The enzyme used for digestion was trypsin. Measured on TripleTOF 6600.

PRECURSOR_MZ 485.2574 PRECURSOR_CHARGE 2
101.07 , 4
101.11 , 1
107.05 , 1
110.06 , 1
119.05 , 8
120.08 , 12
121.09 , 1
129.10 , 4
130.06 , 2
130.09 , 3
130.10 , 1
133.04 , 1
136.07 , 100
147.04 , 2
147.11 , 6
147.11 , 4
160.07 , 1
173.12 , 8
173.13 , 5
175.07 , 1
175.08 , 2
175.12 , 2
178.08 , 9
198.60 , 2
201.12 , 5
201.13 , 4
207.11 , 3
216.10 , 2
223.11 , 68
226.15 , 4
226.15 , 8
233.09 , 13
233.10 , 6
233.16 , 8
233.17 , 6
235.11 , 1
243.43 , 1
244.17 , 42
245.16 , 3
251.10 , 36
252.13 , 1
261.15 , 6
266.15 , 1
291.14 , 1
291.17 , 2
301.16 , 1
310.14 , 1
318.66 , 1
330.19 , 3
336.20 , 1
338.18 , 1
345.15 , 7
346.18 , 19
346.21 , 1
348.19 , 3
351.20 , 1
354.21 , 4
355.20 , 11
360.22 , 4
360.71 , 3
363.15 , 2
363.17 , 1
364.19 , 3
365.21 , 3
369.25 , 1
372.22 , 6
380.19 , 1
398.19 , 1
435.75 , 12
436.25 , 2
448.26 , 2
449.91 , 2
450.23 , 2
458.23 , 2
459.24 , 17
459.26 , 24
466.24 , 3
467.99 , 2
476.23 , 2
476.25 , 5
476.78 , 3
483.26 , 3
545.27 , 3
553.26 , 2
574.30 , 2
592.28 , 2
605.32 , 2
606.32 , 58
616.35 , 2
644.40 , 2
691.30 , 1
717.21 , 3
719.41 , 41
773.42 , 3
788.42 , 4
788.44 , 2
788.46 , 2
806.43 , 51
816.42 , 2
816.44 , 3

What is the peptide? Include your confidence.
{"YSLFSQPK": 0.99}

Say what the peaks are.
- 101.07: imm Q
- 101.11: imm K
- 120.08: imm F
- 129.10: y1-H2O
- 130.09: y1-NH3
- 136.07: imm Y
- 147.11: y1
- 173.13: SL-CO internal
- 201.13: SL internal
- 216.10: SQ internal
- 223.11: a2
- 226.15: y2-H2O
- 233.09: b2-H2O
- 244.17: y2
- 251.10: b2
- 330.19: SLF-H2O internal
- 336.20: a3
- 345.15: FSQ-H2O internal
- 346.18: b3-H2O
- 348.19: SLF internal
- 351.20: y6-H2O^2+
- 354.21: y3-H2O
- 355.20: y3-NH3
- 363.17: FSQ internal
- 364.19: b3
- 372.22: y3
- 459.26: y4
- 476.25: prec-H2O^2+
- 606.32: y5
- 719.41: y6
- 788.44: y7-H2O
- 806.43: y7

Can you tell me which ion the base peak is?
The ion observed at m/z 136.07 is imm Y. It represents the immonium ion of tyrosine.

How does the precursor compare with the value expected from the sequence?
The calculated m/z comes out at 485.2556, for an error of +3.6 ppm.